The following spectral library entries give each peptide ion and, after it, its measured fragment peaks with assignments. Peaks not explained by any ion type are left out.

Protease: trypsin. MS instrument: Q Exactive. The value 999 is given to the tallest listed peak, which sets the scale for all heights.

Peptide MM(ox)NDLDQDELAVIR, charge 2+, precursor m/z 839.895
175.119/181 [y1]
215.085/76 [b2-64]
230.078/40 [int(ND)]
262.086/88 [int(M(ox)N)]
271.177/32 [y2-17]
279.083/241 [b2]
288.203/134 [y2]
329.128/57 [b3-64]
377.113/99 [int(M(ox)ND)]
387.272/168 [y3]
393.127/42 [b3]
444.155/54 [b4-64]
458.309/207 [y4]
508.154/189 [b4]
571.393/203 [y5]
682.426/30 [y6-18]
700.435/361 [y6]
815.463/410 [y7]
925.511/73 [y8-18]
926.497/222 [y8-17]
943.523/615 [y8]
1058.550/999 [y9]
1171.634/545 [y10]
1286.661/297 [y11]
1383.680/159 [y12-17]
1400.705/836 [y12]
Reliability: probable, 85%
Other possibilities: M(ox)MNDLDQDELAVIR (unlikely, 15%)

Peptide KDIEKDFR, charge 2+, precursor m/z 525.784
84.082/887 [imm. K-17]
86.097/163 [imm. L/I]
101.108/73 [a1]
120.081/249 [imm. F]
158.093/27 [y1-17]
175.119/114 [y1]
226.119/91 [b2-18]
227.103/73 [b2-17]
244.130/82 [b2]
305.162/53 [y2-17]
322.188/999 [y2]
339.204/24 [b3-18]
437.216/54 [y3]
486.259/30 [b4]
517.272/23 [precursor-17^2]
565.311/168 [y4]
694.347/360 [y5]
711.371/57 [b6-18]
729.377/67 [b6]
807.435/360 [y6]
905.440/29 [y7-17]
922.463/444 [y7]
1050.560/299 [precursor]
Reliability: confident, 99%

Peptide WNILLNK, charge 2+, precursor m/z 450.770
129.103/672 [y1-18]
130.087/201 [y1-17]
147.113/296 [y1]
159.092/999 [imm. W]
243.146/53 [y2-18]
244.129/99 [y2-17]
261.156/321 [y2]
284.103/243 [b2-17]
301.130/182 [b2]
341.218/99 [int(NIL)]
374.241/176 [y3]
397.189/68 [b3-17]
487.326/78 [y4]
510.268/75 [b4-17]
600.405/85 [y5]
Reliability: confident, 99%

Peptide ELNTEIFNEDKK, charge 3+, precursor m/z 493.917
102.056/252 [a1]
120.081/999 [imm. F]
129.102/494 [y1-18]
130.086/103 [y1-17]
147.113/142 [y1]
188.103/85 [int(NT-28)]
198.087/40 [int(NT-18)]
203.103/125 [int(TE-28)]
215.139/349 [a2]
216.098/192 [int(NT)]
228.134/39 [int(LN)]
231.099/133 [int(TE)]
243.133/41 [b2]
244.092/77 [int(NE)]
257.197/34 [y2-18]
261.158/31 [int(IF)]
275.208/252 [y2]
339.167/69 [b3-18]
390.234/91 [y3]
440.214/56 [b4-18]
501.266/65 [y4-18]
506.184/33 [int(FNED)]
519.275/76 [y4]
616.293/46 [y5-17]
633.316/241 [y5]
780.390/432 [y6]
893.470/127 [y7]
1022.510/44 [y8]
Reliability: confident, 99%

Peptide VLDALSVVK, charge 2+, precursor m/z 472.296
129.102/271 [y1-18]
130.086/108 [y1-17]
147.113/247 [y1]
157.134/92 [int(AL-28)]
159.078/73 [int(DA-28)]
159.113/50 [int(SV-28)]
183.113/22 [int(LS-18)]
185.130/89 [int(AL)]
185.165/999 [a2]
187.072/172 [int(DA)]
187.108/89 [int(SV)]
201.124/108 [int(LS)]
213.160/148 [b2]
228.171/52 [y2-18]
229.118/105 [int(LD)]
246.181/254 [y2]
254.150/66 [int(ALS-18)]
272.160/74 [int(ALS)]
286.175/21 [int(SVV)]
300.156/338 [int(LDA)]
328.188/58 [b3]
345.250/82 [y3]
371.228/20 [int(ALSV)]
387.189/249 [int(DALS)]
432.283/196 [y4]
545.364/93 [y5]
616.405/182 [y6]
713.420/21 [y7-18]
731.432/671 [y7]
844.521/171 [y8]
Reliability: confident, 99%